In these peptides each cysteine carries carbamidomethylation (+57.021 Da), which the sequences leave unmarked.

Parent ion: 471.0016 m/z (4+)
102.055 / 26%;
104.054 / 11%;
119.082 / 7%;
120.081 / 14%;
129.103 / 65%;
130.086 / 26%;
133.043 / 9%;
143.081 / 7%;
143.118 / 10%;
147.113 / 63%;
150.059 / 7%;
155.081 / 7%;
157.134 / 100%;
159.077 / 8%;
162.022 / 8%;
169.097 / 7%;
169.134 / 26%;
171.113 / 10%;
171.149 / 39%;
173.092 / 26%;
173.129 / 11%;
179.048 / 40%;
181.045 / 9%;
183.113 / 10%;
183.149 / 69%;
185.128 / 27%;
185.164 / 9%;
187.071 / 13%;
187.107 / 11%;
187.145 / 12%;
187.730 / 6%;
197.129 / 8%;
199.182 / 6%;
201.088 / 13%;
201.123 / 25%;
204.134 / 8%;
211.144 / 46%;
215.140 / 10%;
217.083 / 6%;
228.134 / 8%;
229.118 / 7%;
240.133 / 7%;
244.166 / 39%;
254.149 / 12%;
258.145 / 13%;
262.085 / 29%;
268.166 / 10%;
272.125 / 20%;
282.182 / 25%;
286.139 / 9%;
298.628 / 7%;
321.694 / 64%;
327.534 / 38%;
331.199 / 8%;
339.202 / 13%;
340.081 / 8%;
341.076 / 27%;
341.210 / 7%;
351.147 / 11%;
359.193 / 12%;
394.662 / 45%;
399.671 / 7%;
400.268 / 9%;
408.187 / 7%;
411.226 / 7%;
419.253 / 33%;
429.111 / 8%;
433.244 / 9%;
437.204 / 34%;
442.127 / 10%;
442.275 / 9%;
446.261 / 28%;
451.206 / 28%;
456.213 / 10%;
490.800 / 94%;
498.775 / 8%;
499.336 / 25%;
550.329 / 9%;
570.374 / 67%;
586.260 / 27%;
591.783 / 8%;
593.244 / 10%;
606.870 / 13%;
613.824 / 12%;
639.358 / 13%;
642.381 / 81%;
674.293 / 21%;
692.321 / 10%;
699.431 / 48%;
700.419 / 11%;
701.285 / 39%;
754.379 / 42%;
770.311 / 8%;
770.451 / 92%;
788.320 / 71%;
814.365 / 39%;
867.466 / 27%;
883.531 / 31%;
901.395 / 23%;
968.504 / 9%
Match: SN(deam)GREQDLPLAEAVRPK
Conf.: fairly high, 90%
Could also be: SNGREQ(deam)DLPLAEAVRPK, very low, 5%
Formula: C79H133N25O28 | Calculated monoisotopic mass: 1879.9752 Da | Intensity explained: 38% | Source protein: Synapse-associated protein 1 (SYAP1, Q96A49) | Location: 231-247 | Protein's organism: Homo sapiens | Observed mass: 1879.977 Da | Stretches of unproven order: S1-E5, Q6-D7
Peak assignments under the best match:
mz,ion
147.113,y1+
244.166,y2+
400.268,y3+
499.336,y4+
570.374,y5+
770.451,y7+
883.531,y8+
442.275,y8++
490.800,y9++
327.534,y9+++
446.261,y12+++
788.320,b7+
394.662,b7++
901.395,b8+
451.206,b8++
591.783,b11++
129.103,y1-H2O+
130.086,y1-NH3+
341.210,y6-H2O++
770.311,b7-H2O+
272.125,internal AEA
282.182,internal PLA
411.226,internal PLAE
102.055,Imm-E

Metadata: The specimen is from Homo sapiens. Sample conditions: material: colorectal tissue, microdissected cells (FFPE); clinical group: adenoma. Enzyme: trypsin. Which fragmentation method? HCD.